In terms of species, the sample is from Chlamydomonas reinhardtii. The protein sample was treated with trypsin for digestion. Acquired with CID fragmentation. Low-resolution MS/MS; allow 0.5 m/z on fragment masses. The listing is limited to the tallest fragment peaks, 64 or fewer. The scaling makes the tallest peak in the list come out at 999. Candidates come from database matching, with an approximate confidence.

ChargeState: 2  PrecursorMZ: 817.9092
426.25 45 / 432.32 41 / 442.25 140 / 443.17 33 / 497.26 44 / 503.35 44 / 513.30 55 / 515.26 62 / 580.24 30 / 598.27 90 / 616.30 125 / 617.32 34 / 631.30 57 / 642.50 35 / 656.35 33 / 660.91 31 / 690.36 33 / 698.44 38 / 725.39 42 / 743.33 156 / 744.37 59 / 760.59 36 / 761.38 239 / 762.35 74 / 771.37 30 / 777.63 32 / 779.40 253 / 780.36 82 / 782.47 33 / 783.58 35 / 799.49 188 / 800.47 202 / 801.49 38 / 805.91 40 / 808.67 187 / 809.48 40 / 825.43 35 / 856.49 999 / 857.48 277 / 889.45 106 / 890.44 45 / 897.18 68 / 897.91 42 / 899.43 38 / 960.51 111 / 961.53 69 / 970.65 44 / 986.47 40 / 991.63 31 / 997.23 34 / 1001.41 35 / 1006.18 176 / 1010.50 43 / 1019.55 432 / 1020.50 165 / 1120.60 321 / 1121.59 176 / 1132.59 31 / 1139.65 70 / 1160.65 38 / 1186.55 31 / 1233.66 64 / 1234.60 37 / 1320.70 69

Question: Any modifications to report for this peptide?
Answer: No modifications to list.

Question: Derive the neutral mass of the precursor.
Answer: Evaluating 2 × (m/z − 1.00728) gives 1633.804 Da.

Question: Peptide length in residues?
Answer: Number of residues: 16.

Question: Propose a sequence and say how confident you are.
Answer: DAGASLTYPQQAGTVR
How sure: confident
Close rivals: none

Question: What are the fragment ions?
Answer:
mz,ion
432.32,y4+
497.26,b6-H2O+
503.35,y5+
515.26,b6+
598.27,b7-H2O+
616.30,b7+
631.30,y6+
660.91,y12++
761.38,b8-H2O+
762.35,b8-H2O+ isotope
779.40,b8+
780.36,b8+ isotope
808.67,precursor-H2O++
856.49,y8+
857.48,y8+ isotope
986.47,b10-H2O+
1019.55,y9+
1020.50,y9+ isotope
1120.60,y10+
1121.59,y10+ isotope
1132.59,b11+
1186.55,b12-NH3+
1233.66,y11+
1234.60,y11+ isotope
1320.70,y12+

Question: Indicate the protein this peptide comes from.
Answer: Eukaryotic translation initiation factor 5A (CHLRE_02g097400v5, A8I297), residues 13 to 28.

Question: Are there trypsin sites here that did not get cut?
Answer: Zero missed sites.

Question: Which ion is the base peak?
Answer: m/z 856.49 is labelled y8+, which refers to the last 8 residues (PQQAGTVR), charge 1+.